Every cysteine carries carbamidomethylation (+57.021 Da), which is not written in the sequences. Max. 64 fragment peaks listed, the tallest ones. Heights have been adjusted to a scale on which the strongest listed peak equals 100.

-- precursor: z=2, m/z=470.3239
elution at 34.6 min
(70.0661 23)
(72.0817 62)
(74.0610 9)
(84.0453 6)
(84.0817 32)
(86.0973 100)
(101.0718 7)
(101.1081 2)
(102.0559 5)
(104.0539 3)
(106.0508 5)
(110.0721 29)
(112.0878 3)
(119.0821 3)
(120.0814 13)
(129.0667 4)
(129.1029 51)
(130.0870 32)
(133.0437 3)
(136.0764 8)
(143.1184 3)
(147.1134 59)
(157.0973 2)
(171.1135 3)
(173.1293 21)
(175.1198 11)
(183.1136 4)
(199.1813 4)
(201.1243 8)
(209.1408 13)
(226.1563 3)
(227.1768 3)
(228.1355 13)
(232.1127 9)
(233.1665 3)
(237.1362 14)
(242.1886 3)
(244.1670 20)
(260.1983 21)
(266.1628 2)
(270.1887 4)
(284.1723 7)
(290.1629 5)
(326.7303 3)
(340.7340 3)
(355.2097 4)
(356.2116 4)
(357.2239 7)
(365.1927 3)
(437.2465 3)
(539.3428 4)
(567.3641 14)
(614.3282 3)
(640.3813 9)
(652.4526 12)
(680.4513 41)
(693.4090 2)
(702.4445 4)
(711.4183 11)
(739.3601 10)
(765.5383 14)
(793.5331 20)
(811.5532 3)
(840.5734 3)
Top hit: VTRPLLLK
Chance of being right: 0.99
Modified residues: none
Formula: C44H82N12O10
Calculated monoisotopic mass: 938.6277 Da
Backbone bonds with an ion: 6 of 7
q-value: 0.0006
Source protein: Copine-7 (CPNE7, Q9UBL6)
Peak identities:
70.07 → Imm-P
72.08 → Imm-V
74.06 → Imm-T
84.08 → Imm-K-NH3
86.10 → Imm-L/I
101.11 → Imm-K
112.09 → Imm-R-NH3
129.10 → y1-H2O
130.09 → y1-NH3
147.11 → y1
173.13 → a2
183.11 → b2-H2O
199.18 → internal LL-CO
201.12 → b2
227.18 → internal LL
242.19 → y2-H2O
260.20 → y2
355.21 → internal TRP
357.22 → b3
567.36 → b5
652.45 → a6
680.45 → b6
765.54 → a7
793.53 → b7
840.57 → y7

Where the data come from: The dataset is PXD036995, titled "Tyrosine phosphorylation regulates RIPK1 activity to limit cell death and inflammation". organism=Homo sapiens. The sample: strain: HEK293T; material: cells; genotype: overexpression of Flag-tagged human RIPK1; treatment: anti-Flag pull-down of Flag-RIPK1; extract: anti-Flag immunoprecipitate, in-gel tryptic digest. Proteolysis was carried out with trypsin. Instrument: Orbitrap Fusion, HCD.